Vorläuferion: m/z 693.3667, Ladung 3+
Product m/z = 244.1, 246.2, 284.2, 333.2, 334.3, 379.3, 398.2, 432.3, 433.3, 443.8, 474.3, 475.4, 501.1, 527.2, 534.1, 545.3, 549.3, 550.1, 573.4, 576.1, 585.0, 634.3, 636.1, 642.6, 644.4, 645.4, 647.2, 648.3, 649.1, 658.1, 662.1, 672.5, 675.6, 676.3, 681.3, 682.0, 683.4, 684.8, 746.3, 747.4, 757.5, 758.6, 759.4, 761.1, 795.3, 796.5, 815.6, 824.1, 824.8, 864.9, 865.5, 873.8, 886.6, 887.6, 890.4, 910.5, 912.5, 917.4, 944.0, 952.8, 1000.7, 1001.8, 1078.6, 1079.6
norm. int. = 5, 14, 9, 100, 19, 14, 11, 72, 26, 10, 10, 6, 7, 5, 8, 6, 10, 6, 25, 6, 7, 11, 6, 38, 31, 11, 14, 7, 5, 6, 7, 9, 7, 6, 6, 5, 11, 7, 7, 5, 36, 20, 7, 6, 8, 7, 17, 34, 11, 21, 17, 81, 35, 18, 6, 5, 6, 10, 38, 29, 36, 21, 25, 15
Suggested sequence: (tmt)-MIVAIENPADVC(triox)IVSAR [0.75]; or other [0.25]
Identified fragments:
246.2 y2
333.2 y3
379.3 b5^2
398.2 y7^2
432.3 y4
433.3 y4 iso1
443.8 b6^2
474.3 b2
545.3 y5
549.3 b8^2
573.4 b3
585.0 b9^2
642.6 b10^2
644.4 b4
645.4 b4 iso1
757.5 b5
758.6 b5 iso1
824.1 b13^2
873.8 b14^2
886.6 b6
887.6 b6 iso1
910.5 y8
917.4 b15^2
952.8 b16^2
1000.7 b7
1001.8 b7 iso1
1078.6 y10
1079.6 y10 iso1

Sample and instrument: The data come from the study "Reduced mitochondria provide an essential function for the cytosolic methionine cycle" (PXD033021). The sample was sourced from Paratrimastix pyriformis. Experimental condition: material: cells; tmt channels: differential centrifugation subcellular fractions (LOPIT). Cleaved with trypsin. Tandem mass spectra were obtained on Orbitrap Fusion by means of CID fragmentation. Fragment m/z values are accurate only to about 0.5.